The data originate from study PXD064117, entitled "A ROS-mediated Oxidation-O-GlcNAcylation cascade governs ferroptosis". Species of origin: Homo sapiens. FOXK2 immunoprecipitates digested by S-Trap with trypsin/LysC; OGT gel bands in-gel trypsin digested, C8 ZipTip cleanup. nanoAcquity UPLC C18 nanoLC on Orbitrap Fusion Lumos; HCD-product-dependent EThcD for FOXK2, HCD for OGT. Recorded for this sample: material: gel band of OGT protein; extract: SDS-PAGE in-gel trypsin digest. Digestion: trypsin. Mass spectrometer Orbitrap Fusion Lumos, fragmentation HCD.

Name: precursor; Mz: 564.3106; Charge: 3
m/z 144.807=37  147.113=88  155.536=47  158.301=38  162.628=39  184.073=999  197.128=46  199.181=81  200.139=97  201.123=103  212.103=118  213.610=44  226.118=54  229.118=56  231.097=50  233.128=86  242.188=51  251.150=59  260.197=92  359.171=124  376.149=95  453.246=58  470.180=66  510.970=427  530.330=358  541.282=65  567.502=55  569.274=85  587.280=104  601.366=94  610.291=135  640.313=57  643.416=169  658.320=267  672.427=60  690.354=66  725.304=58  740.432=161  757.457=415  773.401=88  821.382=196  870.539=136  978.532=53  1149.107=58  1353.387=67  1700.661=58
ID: PNFLDAYINLGNVLK - confident
Molecular formula: C79H123N19O22
Theoretical neutral mass: 1689.9090 Da
Matched intensity: 45%
Cleavages seen: 10 of 14
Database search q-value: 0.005
Taxon: Homo sapiens
Observed mass: 1689.910 Da
Specificity: one end was not made by the enzyme
Fragment annotation: 147.113 = y1; 201.123 = internal LD-CO; 212.103 = b2; 229.118 = internal LD; 242.188 = y2-H2O; 260.197 = y2; 359.171 = b3; 530.330 = y5; 569.274 = b5-H2O; 587.280 = b5; 640.313 = b6-H2O; 643.416 = y6; 658.320 = b6; 740.432 = y7-NH3; 757.457 = y7; 821.382 = b7; 870.539 = y8